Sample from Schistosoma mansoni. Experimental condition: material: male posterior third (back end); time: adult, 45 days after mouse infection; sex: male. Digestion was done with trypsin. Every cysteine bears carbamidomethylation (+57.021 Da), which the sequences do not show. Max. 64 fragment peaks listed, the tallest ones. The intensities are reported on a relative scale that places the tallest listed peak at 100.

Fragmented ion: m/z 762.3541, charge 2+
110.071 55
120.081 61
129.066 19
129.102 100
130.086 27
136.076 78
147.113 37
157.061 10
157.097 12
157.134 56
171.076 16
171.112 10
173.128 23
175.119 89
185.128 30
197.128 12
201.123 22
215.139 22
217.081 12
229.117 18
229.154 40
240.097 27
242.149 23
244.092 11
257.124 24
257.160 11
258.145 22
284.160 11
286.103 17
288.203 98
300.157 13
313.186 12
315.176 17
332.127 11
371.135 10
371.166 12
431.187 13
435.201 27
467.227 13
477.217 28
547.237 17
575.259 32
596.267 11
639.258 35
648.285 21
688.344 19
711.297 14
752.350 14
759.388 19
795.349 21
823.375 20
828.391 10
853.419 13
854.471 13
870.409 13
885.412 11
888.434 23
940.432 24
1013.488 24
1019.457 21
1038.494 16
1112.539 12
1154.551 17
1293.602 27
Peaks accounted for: 147.113 = y1 +K; 435.201 = y3 +CQ; 639.258 = y5 +GM[+15.9949]; 823.375 = y7 +AL; 185.128 = b2 +AI; 313.186 = b3 +Q; 129.102 = y1-18; 130.086 = y1-17; 257.160 = y2-18; 258.145 = y2-17; 575.259 = y5-64; 688.344 = y6-64; 1019.457 = y9-64; 157.134 = a2
Call: AIQQMEALGM[+15.9949]CQK
Assignment confidence: secure, 99%
Modified residues: oxidation on M10
Chemical formula: C61H106N18O21S3
Precursor mass error: -0.4 ppm
Explained intensity: 28%
Bond coverage: 6 of 12